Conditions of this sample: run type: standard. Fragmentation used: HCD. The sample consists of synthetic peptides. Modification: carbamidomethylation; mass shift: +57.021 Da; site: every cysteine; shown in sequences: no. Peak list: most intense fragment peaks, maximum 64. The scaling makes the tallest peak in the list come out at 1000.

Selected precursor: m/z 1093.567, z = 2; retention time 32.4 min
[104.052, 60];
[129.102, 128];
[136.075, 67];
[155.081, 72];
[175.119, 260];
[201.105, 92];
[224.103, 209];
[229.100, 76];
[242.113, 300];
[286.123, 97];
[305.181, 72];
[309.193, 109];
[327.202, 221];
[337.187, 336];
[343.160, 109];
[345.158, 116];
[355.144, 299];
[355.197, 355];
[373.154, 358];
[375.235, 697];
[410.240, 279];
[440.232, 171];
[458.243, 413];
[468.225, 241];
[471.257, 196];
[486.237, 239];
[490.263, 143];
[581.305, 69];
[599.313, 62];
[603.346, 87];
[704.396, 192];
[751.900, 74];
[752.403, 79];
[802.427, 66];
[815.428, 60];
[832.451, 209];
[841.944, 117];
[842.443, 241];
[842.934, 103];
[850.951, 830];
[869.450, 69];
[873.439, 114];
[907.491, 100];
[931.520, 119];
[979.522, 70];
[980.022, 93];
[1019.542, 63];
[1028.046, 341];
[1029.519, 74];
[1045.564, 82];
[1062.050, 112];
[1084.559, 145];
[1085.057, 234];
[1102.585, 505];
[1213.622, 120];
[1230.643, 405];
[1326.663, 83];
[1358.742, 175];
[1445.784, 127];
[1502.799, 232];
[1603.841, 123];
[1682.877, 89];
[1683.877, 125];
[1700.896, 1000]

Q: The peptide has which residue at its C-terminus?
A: Arginine, i.e. R.

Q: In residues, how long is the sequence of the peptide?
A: 21 residues in total.

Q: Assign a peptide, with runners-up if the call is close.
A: MPGSLPTGSKQGNVQTLDSIR (confidence 99%)

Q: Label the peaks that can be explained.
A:
* 1700.90 = y_16
* 850.95 = y_16 2+
* 375.24 = y_3
* 1102.59 = y_10
* 458.24 = a_5
* 1230.64 = y_11
* 373.15 = b_4
* 355.20 = int PGSL
* 1028.05 = y_20 2+
* 242.11 = int PGS
* 355.14 = b_4-H2O
* 175.12 = y_1
* 842.44 = y_16-NH3 2+
* 468.23 = b_5-H2O
* 486.24 = b_5
* 1085.06 = p-NH3 2+
* 1502.80 = y_14
* 832.45 = y_7
* 224.10 = int PGS-H2O
* 471.26 = int PTGSK
* 704.40 = y_6
* 1358.74 = y_12
* 490.26 = y_4
* 1445.78 = y_13
* 1683.88 = y_16-NH3
* 1603.84 = y_15
* 1213.62 = y_11-NH3
* 931.52 = y_8
* 841.94 = y_16-H2O 2+
* 345.16 = a_4
* 343.16 = int PTGS
* 907.49 = y_17 2+
* 286.12 = b_3
* 980.02 = y_19 2+ isotope
* 201.11 = a_2
* 1682.88 = y_16-H2O
* 603.35 = y_5
* 1045.56 = y_9
* 752.40 = y_14 2+ isotope
* 229.10 = b_2
* 751.90 = y_14 2+
* 155.08 = int PG
* 979.52 = y_19 2+
* 802.43 = y_15 2+
* 599.31 = int PTGSKQ
* 104.05 = immonium M
* 815.43 = y_7-NH3

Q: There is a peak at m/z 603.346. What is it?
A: m/z 603.346 represents y_5, namely the last 5 residues (LDSIR), charge 1+.

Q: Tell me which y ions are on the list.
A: y1, y3, y4, y5, y6, y7, y8, y9, y10, y11, y12, y13, y14, y15, y16, y17, y19 and y20.

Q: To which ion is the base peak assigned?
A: The ion y_16 accounts for m/z 1700.896: the last 16 residues (PTGSKQGNVQTLDSIR), charge 1+.